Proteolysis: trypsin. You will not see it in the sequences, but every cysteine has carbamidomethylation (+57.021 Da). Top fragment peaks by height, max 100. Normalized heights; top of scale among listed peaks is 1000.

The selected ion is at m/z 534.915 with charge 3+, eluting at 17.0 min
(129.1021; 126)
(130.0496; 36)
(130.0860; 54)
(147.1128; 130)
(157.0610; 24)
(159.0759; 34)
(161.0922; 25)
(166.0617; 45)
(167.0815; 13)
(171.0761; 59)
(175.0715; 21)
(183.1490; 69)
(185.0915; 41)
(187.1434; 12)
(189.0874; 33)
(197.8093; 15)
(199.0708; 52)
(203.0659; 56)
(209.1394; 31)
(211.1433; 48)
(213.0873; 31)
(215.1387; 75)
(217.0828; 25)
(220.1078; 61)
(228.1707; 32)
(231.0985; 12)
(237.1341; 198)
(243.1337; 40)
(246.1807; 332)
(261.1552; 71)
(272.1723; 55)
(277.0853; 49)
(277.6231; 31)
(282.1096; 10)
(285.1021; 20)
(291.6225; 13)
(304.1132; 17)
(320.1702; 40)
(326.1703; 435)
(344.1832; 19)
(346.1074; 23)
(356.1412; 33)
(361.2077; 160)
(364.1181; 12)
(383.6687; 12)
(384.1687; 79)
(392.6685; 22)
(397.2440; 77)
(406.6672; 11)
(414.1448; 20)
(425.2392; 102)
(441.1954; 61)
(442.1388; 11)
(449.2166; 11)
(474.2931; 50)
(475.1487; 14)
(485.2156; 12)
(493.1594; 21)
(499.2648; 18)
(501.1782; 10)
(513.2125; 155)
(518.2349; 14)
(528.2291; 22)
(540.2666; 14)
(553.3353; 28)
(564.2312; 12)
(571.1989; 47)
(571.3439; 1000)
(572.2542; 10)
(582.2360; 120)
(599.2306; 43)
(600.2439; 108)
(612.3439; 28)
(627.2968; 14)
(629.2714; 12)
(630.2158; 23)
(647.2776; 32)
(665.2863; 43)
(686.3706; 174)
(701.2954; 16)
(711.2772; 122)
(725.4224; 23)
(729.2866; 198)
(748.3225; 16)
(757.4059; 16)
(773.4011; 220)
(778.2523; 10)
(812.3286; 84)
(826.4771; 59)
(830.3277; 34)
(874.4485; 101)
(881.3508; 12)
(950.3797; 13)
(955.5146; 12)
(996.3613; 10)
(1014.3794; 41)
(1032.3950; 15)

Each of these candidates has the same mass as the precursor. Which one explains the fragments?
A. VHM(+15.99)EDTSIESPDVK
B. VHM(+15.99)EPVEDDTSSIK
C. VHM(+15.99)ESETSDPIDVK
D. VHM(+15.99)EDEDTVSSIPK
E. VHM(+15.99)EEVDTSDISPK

C, sequence VHM(+15.99)ESETSDPIDVK.

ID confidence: very strong
Fragment assignments: 129.1021 y1-H2O | 130.0860 y1-NH3 | 147.1128 y1 | 161.0922 internal TS-CO | 171.0761 internal TS-H2O | 175.0715 internal SD-CO | 183.1490 internal PI-CO | 185.0915 internal DP-CO | 189.0874 internal TS | 199.0708 internal ES-H2O | 203.0659 internal SD | 209.1394 a2 | 211.1433 internal PI | 213.0873 internal DP | 217.0828 internal ES | 228.1707 y2-H2O | 231.0985 internal ET | 237.1341 b2 | 246.1807 y2 | 277.0853 internal M(+15.99)E | 285.1021 internal HM(+15.99) | 291.6225 b5-H2O(2+) | 304.1132 internal TSD | 320.1702 b3-CH4SO | 326.1703 internal DPI | 344.1832 y3-NH3 | 346.1074 internal M(+15.99)ES-H2O | 356.1412 b6-H2O(2+) | 361.2077 y3 | 364.1181 internal M(+15.99)ES | 384.1687 b3 | 406.6672 b7-H2O(2+) | 414.1448 internal HM(+15.99)E | 425.2392 internal PIDV | 441.1954 internal DPID | 449.2166 b4-CH4SO | 474.2931 y4 | 485.2156 a4 | 493.1594 internal M(+15.99)ESE | 501.1782 internal HM(+15.99)ES | 513.2125 b4 | 553.3353 y5-H2O | 571.3439 y5 | 582.2360 b5-H2O | 600.2439 b5 | 665.2863 b6-CH4SO | 686.3706 y6 | 701.2954 a6 | 711.2772 b6-H2O | 729.2866 b6 | 773.4011 y7 | 812.3286 b7-H2O | 830.3277 b7 | 874.4485 y8 | 1014.3794 b9-H2O | 1032.3950 b9
Probable co-eluting peptide: LETLLNHTK/2 at m/z 534.81, with 243.1337 b2 | 499.2648 y4 | 612.3439 y5 | 826.4771 y7 | 955.5146 y8